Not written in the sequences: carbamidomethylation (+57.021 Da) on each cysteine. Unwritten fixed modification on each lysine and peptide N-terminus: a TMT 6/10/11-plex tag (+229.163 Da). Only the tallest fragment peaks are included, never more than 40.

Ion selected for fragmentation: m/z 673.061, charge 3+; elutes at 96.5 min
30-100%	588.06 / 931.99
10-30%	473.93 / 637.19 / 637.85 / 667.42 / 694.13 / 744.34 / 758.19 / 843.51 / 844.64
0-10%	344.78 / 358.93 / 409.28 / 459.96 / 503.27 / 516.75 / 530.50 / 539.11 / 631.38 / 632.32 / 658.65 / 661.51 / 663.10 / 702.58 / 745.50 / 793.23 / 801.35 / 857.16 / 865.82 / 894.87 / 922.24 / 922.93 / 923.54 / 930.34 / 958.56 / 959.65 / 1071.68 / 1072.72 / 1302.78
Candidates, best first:
* KETELDVLQSQLR, 0.99
Elemental formula: C82[13C]8H155N21[15N]2O28
Share of listed intensity explained: 64%
Backbone bonds with an ion: 9 of 12
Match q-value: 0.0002
Source protein: Serine/arginine repetitive matrix protein 2 (PAPYR_6153, A0ABQ8UJS0)
Residues: 38-50
Organism: Paratrimastix pyriformis
Precursor neutral mass: 2016.161 Da
Order taken from the database: K1-E2, S10-L12
Matched peaks:
b2++: 358.93
b3++: 409.28
b4++: 473.93
y4: 503.27
b5++: 530.50
b6++: 588.06
y5: 631.38
y5 isotope: 632.32
b7++: 637.85
precursor-H2O+++: 667.42
b8++: 694.13
y6: 744.34
y6 isotope: 745.50
b9++: 758.19
y7: 843.51
b12++: 922.24
y8: 958.56
y8 isotope: 959.65
y9: 1071.68
y9 isotope: 1072.72

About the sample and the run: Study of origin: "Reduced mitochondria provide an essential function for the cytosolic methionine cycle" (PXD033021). The sample material stems from Paratrimastix pyriformis. Conditions of this sample: material: cells; tmt channels: differential centrifugation subcellular fractions (LOPIT). The enzyme used for digestion was trypsin. Acquisition details: instrument Orbitrap Fusion, fragmentation CID. Low-resolution MS/MS; allow 0.5 m/z on fragment masses.